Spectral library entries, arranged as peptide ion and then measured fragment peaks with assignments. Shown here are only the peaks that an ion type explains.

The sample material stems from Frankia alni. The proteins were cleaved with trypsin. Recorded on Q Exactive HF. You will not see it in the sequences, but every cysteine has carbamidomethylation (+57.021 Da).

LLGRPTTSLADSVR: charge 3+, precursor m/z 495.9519
175.119 / 25 [y1]; 199.181 / 46 [a2]; 227.175 / 10 [b2]; 361.218 / 29 [y3]; 476.247 / 19 [y4]; 547.284 / 43 [y5];
621.333 / 5 [y12-H2O 2+]; 630.339 / 100 [y12 2+]; 686.880 / 67 [y13 2+]; 747.398 / 15 [y7]; 808.462 / 11 [b8-H2O]; 826.473 / 13 [b8];
1046.545 / 13 [y10]
Match probability: 0.99

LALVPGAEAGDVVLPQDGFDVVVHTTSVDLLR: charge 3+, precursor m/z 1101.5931
226.118 / 7 [int(PQ)]; 284.196 / 10 [int(ALV)]; 298.212 / 100 [b3]; 341.147 / 5 [int(PQD)]; 355.162 / 17 [int(PGAE)]; 369.286 / 25 [a4];
397.281 / 14 [b4]; 401.287 / 14 [y3]; 426.198 / 10 [int(PGAEA)]; 516.315 / 4 [y4]; 521.292 / 6 [y9 2+]; 660.263 / 10 [int(PQDGFD)];
702.420 / 5 [y6]; 803.467 / 10 [y7]; 829.453 / 5 [y15 2+]; 904.510 / 20 [y8]; 990.519 / 4 [y18-H2O 2+]; 999.519 / 64 [y18 2+];
1041.571 / 34 [y9]; 1056.060 / 25 [y19 2+]; 1105.592 / 15 [y20 2+]; 1140.639 / 23 [y10]; 1155.132 / 9 [y21 2+]; 1239.713 / 14 [y11];
1241.159 / 12 [y23 2+]; 1276.676 / 9 [y24 2+]; 1338.775 / 12 [y12]; 1405.229 / 5 [y27 2+]; 1444.749 / 22 [y28-H2O 2+]; 1453.767 / 83 [y28 2+];
1657.890 / 22 [y15]; 1772.932 / 4 [y16]; 1980.048 / 4 [y18-H2O]; 1998.051 / 62 [y18]; 2111.123 / 13 [y19]; 2210.189 / 8 [y20]
Match probability: 0.99

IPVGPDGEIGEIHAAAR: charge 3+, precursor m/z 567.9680
175.119 / 52 [y1]; 183.149 / 40 [a2]; 211.143 / 39 [b2]; 214.119 / 22 [int(AAA)]; 254.150 / 24 [int(PVG)]; 263.148 / 27 [y5 2+];
270.109 / 10 [int(GPD)]; 317.192 / 18 [y3]; 388.230 / 44 [y4]; 399.149 / 12 [int(PDGE)]; 466.232 / 8 [int(PVGPD)]; 525.289 / 46 [y5];
530.274 / 62 [y16 3+]; 562.299 / 10 [y11 2+]; 638.372 / 31 [y6]; 668.328 / 23 [y13 2+]; 668.835 / 28 [y13 2+ isotope]; 696.846 / 100 [y14 2+];
746.383 / 21 [y15 2+]; 765.375 / 15 [b8]; 824.437 / 74 [y8]; 937.519 / 29 [y9]
Match probability: 0.99

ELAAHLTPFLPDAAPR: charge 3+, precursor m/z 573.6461
120.081 / 38 [imm. F]; 157.133 / 5 [int(LA-CO)]; 175.119 / 30 [y1]; 185.092 / 8 [int(PD-CO)]; 185.128 / 9 [int(LA)]; 213.086 / 12 [int(PD)];
215.138 / 5 [a2]; 217.133 / 11 [int(PF-CO)]; 245.128 / 4 [int(PF)]; 251.149 / 4 [int(HL)]; 255.146 / 9 [y2-NH3]; 272.169 / 10 [y2];
313.666 / 68 [y6 2+]; 343.209 / 4 [y3]; 408.225 / 5 [b8-H2O 2+]; 414.245 / 54 [y4]; 494.272 / 4 [a5]; 522.263 / 10 [b5];
529.273 / 34 [y5]; 607.355 / 4 [a6]; 617.341 / 4 [b6-H2O]; 626.325 / 100 [y6]; 635.348 / 12 [b6]; 718.393 / 17 [b7-H2O];
736.396 / 23 [b7]; 739.401 / 5 [y7]; 980.517 / 29 [b9]; 1093.601 / 5 [b10]
Match probability: 0.99